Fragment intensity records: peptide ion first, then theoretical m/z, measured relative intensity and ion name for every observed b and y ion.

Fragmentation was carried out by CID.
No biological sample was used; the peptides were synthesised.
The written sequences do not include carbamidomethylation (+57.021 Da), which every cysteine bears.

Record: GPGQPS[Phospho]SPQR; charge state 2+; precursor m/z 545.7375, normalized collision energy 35
[175.119 2] y1
[212.103 6] b3
[303.178 1] y2
[340.162 100] b4
[376.160 7] y6++
[400.230 12] y3
[437.214 3] b5
[440.190 2] y7++
[468.700 2] y8++
[487.262 30] y4
[517.227 4] y9++
[604.213 2] b6
[654.261 42] y5
[691.245 2] b7
[751.313 93] y6
[916.356 3] b9
[936.393 4] y8

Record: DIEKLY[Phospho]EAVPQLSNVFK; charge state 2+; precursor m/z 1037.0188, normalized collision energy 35
[486.256 2] b4
[507.293 1] y4
[594.325 4] y5
[599.340 3] b5
[707.409 3] y6
[783.876 8] b13++
[835.467 2] y7
[842.370 5] b6
[858.442 5] y14++
[890.432 2] b15++
[932.520 100] y8
[963.966 2] b16++
[971.412 5] b7
[979.505 6] y16++
[1042.449 1] b8
[1102.625 7] y10
[1141.518 54] b9
[1231.668 6] y11
[1366.629 2] b11
[1474.698 9] y12
[1479.713 3] b12
[1587.782 5] y13
[1779.856 2] b15

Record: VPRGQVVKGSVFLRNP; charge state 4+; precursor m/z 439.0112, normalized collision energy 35
[250.153 4] y4++
[323.687 20] y5++
[369.893 4] b11+++
[386.215 18] y3
[410.251 17] b4
[418.915 8] b12+++
[456.610 3] b13+++
[499.299 37] y4
[504.801 4] b10++
[509.296 6] y9++
[519.639 6] y14+++
[546.658 78] b15+++
[551.990 100] y15+++
[554.335 91] b11++
[558.830 2] y10++
[608.364 2] y11++
[627.870 36] b12++
[637.378 2] b6
[646.367 7] y5
[736.446 3] b7

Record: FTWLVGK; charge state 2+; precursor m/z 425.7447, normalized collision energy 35
[204.134 9] y2
[249.123 42] b2
[301.687 3] y5++
[303.203 10] y3
[435.203 3] b3
[548.287 5] b4
[602.366 100] y5
[647.355 5] b5
[703.414 15] y6
[704.377 7] b6

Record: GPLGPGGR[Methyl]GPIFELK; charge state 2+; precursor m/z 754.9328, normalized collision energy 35
[260.197 19] y2
[268.166 3] b3
[325.187 5] b4
[353.703 2] b8++
[382.214 2] b9++
[389.239 5] y3
[422.240 4] b5
[479.261 3] b6
[487.295 4] y8++
[515.806 1] y9++
[536.283 26] b7
[544.317 5] y10++
[560.817 7] b12++
[592.843 24] y11++
[621.354 91] y12++
[625.338 26] b13++
[649.392 11] y5
[677.896 27] y13++
[681.880 57] b14++
[706.399 25] b8
[726.422 24] y14++
[746.445 100] y6
[763.421 4] b9
[803.466 12] y7
[860.474 3] b10
[973.583 41] y8
[1030.604 8] y9
[1087.626 3] y10
[1120.626 23] b12
[1184.679 19] y11
[1241.700 12] y12
[1249.669 70] b13
[1354.784 5] y13
[1362.753 21] b14

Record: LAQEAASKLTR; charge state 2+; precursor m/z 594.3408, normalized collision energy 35
[175.119 4] y1
[185.128 5] b2
[276.167 13] y2
[313.187 13] b3
[338.211 2] y6++
[373.730 6] y7++
[389.251 30] y3
[400.219 5] b8++
[438.251 9] y8++
[442.230 16] b4
[456.761 2] b9++
[502.280 86] y9++
[507.285 3] b10++
[513.267 13] b5
[517.346 20] y4
[537.799 95] y10++
[584.304 14] b6
[604.378 59] y5
[671.336 4] b7
[675.415 92] y6
[746.452 100] y7
[799.431 6] b8
[875.495 75] y8
[912.515 10] b9
[1003.553 19] y9
[1013.563 8] b10
[1074.590 2] y10

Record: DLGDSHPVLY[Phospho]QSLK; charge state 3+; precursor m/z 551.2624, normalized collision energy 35
[229.118 5] b2
[626.310 5] y10++
[683.824 4] y11++
[712.334 100] y12++

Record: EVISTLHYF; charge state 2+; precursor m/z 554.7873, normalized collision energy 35
[166.086 7] y1
[229.118 13] b2
[329.150 12] y2
[342.202 5] b3
[384.190 3] y6++
[429.234 2] b4
[440.732 52] y7++
[466.208 23] y3
[472.248 22] b8++
[490.266 1] y8++
[530.282 2] b5
[579.293 36] y4
[643.366 1] b6
[680.340 46] y5
[767.372 100] y6
[780.425 5] b7
[880.456 35] y7
[943.488 10] b8

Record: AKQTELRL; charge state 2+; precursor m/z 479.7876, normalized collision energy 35
[200.139 31] b2
[288.203 7] y2
[328.198 18] b3
[380.222 5] y6++
[401.287 31] y3
[414.240 29] b7++
[429.246 3] b4
[444.269 19] y7++
[530.330 11] y4
[558.288 12] b5
[631.377 50] y5
[671.372 3] b6
[759.436 100] y6
[827.473 1] b7

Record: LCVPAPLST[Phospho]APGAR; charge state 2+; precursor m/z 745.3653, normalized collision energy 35
[246.156 1] y2
[274.122 19] b2
[373.190 26] b3
[400.230 14] y4
[426.702 1] y8++
[470.243 1] b4
[471.267 7] y5
[475.229 7] y9++
[510.747 2] y10++
[541.280 13] b5
[559.274 34] y11++
[608.808 31] y12++
[638.333 3] b6
[652.281 6] y6
[688.823 6] y13++
[751.417 1] b7
[838.449 2] b8
[852.398 1] y8
[949.450 31] y9
[1019.463 7] b9
[1020.487 7] y10
[1090.500 4] b10
[1117.540 100] y11
[1216.609 7] y12
[1315.612 1] b13

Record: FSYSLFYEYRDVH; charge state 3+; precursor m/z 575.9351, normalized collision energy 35
[235.108 12] b2
[255.145 9] y2
[345.172 2] y5++
[409.693 1] y6++
[485.203 5] b4
[491.225 6] y7++
[526.273 4] y4
[564.759 12] y8++
[598.287 4] b5
[621.301 11] y9++
[664.817 51] y10++
[736.330 14] b11++
[745.356 2] b6
[746.349 100] y11++
[785.864 5] b12++
[789.865 48] y12++
[981.442 1] y7

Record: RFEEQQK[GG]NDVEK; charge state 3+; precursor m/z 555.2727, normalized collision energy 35
[245.629 2] y4++
[276.155 19] y2
[281.635 2] b4++
[302.650 2] y5++
[304.177 18] b2
[345.664 14] b5++
[375.224 40] y3
[409.693 12] b6++
[423.719 21] y6++
[433.219 42] b3
[487.749 7] y7++
[490.251 29] y4
[530.762 70] b7++
[562.262 50] b4
[587.784 16] b8++
[604.294 100] y5
[616.299 12] y9++
[645.297 43] b9++
[680.821 7] y10++
[690.321 67] b5
[694.831 27] b10++
[754.355 7] y11++
[759.353 36] b11++
[818.379 49] b6
[846.432 45] y6
[974.490 7] y7
[1060.517 3] b7

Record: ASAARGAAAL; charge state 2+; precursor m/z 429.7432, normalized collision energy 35
[132.102 18] y1
[159.076 5] b2
[203.139 23] y2
[230.114 2] b3
[257.640 1] b6++
[274.176 12] y3
[301.151 5] b4
[328.677 10] b8++
[350.709 10] y8++
[364.196 100] b9++
[394.225 9] y9++
[402.235 7] y5
[457.252 10] b5
[514.273 2] b6
[558.336 9] y6
[585.310 28] b7
[629.373 10] y7
[656.347 49] b8
[700.410 16] y8
[727.385 73] b9